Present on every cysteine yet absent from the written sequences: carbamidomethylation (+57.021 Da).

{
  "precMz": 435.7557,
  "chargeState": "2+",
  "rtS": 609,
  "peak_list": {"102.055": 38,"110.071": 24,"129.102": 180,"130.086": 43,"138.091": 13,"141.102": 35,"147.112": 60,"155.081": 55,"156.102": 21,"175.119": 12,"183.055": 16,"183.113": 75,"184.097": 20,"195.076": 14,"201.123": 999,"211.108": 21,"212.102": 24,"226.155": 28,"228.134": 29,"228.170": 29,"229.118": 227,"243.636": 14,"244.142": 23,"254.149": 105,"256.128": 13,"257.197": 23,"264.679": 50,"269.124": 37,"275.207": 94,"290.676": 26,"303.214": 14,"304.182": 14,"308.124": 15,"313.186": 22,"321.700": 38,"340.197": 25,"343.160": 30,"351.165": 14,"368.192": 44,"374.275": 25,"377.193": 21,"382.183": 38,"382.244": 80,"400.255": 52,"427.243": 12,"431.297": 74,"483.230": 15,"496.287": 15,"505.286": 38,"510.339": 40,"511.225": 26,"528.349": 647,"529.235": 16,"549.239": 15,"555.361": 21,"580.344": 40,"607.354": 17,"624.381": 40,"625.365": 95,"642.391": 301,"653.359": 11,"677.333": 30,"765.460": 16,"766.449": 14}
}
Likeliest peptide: DLNPGVKK, almost certain, 99%
PTMs: none; Chemical formula: C38H67N11O12; Calculated monoisotopic mass: 869.4971 Da; From protein: LIM and cysteine-rich domains protein 1 (LMCD1, Q9NZU5); Protein positions: 7-14; Precursor neutral mass: 869.497 Da
Marked peaks:
201.123  a2
528.349  y5
642.391  y6
229.118  b2
129.102  y1-H2O
254.149  int PGV
625.365  y6-NH3
275.207  y2
382.244  int PGVK
431.297  y4
147.112  y1
155.081  int PG
264.679  y5++
368.192  int NPGV
130.086  y1-NH3
321.700  y6++
269.124  int NPG
343.160  b3
228.170  int VK
228.134  int LN
374.275  y3
212.102  int NP
257.197  y2-H2O
313.186  y6-NH3++
211.108  b2-H2O
427.243  precursor-NH3++

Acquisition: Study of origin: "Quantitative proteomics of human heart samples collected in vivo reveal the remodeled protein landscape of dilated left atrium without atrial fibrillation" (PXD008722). Sample organism: Homo sapiens. Sample details: material: right atrium biopsy; clinical group: mitral valve regurgitation; fraction: 2. Digestion protease: trypsin. Instrument = Q Exactive; fragmentation = HCD.